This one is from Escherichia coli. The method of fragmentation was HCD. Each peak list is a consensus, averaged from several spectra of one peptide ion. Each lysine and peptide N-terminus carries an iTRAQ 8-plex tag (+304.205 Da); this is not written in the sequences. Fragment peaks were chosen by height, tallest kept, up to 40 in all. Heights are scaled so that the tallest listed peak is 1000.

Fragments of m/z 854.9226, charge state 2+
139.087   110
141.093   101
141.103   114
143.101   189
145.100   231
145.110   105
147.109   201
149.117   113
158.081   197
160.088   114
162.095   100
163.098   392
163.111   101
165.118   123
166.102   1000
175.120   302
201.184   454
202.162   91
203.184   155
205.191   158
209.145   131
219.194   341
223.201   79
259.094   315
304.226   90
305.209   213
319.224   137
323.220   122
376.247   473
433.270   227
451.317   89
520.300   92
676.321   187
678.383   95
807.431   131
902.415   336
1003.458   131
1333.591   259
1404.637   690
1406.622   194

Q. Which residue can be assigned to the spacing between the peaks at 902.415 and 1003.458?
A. A difference of 101.043 is observed; it matches threonine (T), residue mass 101.048.

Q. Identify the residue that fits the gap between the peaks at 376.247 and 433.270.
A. The match is glycine (G): gap 57.023, residue mass 57.021.

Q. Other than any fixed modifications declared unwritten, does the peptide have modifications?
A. None.

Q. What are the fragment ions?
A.
- y1, 175.120
- whole tag, 305.209
- b1, 376.247
- b2, 433.270
- b3, 520.300
- y6, 676.321
- b5, 807.431
- y8, 902.415
- y9, 1003.458
- y12, 1333.591

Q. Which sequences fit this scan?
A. AGSWTPEGNQMAR (0.99)

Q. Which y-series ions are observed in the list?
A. y1, y6, y8, y9 and y12.

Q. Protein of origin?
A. Formate dehydrogenase-O major subunit (fdoG, P32176), residues 741 to 753.

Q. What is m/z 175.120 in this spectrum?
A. That's y1 at m/z 175.120, in other words the last residue (R), charge 1+.

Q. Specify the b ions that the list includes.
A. b1, b2, b3 and b5.